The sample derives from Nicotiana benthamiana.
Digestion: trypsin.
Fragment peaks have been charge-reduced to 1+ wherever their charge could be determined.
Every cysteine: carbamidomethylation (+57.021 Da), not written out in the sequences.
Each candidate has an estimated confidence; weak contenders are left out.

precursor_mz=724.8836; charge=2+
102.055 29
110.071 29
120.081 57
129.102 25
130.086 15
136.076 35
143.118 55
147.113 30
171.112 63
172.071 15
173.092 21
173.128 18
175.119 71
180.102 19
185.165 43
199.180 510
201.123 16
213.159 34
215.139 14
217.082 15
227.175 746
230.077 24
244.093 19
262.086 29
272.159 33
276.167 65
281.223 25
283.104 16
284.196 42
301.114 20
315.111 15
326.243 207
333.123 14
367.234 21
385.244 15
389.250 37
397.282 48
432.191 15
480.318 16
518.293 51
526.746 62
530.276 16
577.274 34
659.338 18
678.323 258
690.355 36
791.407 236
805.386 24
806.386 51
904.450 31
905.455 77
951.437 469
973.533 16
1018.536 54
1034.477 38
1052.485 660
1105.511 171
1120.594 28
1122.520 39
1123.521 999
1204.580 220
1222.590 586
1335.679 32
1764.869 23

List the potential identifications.
LLVATCICEITR, secure

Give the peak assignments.
102.055 -> immonium E, 143.118 -> internal VA-CO, 171.112 -> internal VA, 173.092 -> internal AT, 175.119 -> y1, 185.165 -> internal LV-CO, 199.180 -> a2, 213.159 -> internal LV, 215.139 -> internal IT, 227.175 -> b2, 262.086 -> internal TC, 272.159 -> internal VAT, 276.167 -> y2, 284.196 -> internal LVA, 315.111 -> internal ATC-H2O, 326.243 -> b3, 333.123 -> internal ATC, 385.244 -> internal LVAT, 389.250 -> y3, 397.282 -> b4, 432.191 -> internal VATC, 480.318 -> b5-H2O, 518.293 -> y4, 526.746 -> y8^2, 659.338 -> y11-H2O^2, 678.323 -> y5, 791.407 -> y6, 951.437 -> y7, 1034.477 -> y8-H2O, 1052.485 -> y8, 1105.511 -> y9-H2O, 1123.521 -> y9, 1204.580 -> y10-H2O, 1222.590 -> y10, 1335.679 -> y11

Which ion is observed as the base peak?
The ion observed at m/z 1123.521 is y9. It represents the last 9 residues (ATCICEITR), charge 1+.

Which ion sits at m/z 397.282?
m/z 397.282 = b4; the first 4 residues (LLVA), charge 1+.